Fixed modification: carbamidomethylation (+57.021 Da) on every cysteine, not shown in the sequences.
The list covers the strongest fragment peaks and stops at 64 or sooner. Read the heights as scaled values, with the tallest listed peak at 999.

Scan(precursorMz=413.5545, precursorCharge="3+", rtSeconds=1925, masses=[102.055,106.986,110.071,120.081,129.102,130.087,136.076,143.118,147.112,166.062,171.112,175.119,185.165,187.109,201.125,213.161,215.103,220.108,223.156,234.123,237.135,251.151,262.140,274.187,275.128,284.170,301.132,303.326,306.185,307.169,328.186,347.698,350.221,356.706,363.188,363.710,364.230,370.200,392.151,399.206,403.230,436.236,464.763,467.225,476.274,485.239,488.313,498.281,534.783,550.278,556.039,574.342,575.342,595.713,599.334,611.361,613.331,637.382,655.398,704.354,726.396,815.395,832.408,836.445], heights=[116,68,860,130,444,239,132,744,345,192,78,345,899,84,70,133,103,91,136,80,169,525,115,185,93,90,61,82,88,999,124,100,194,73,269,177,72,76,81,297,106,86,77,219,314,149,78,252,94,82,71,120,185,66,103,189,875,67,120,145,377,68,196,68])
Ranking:
1. AVVHQAETEVR, 99%
Modifications: none
Formula: C52H87N17O18
Calculated mass: 1237.6415 Da
Explained intensity: 23%
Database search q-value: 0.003
Neutral mass: 1237.642 Da
Order taken from the database: A1-V2, A6-T8
Peak annotations: 175.119 is y1+, 274.187 is y2+, 403.230 is y3+, 704.354 is y6+, 832.408 is y7+, 485.239 is y8++, 534.783 is y9++, 171.112 is b2+, 815.395 is y7-NH3+, 143.118 is a2+, 102.055 is E immonium, 110.071 is H immonium

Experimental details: For digestion, trypsin was used. Fragment ions were generated by HCD.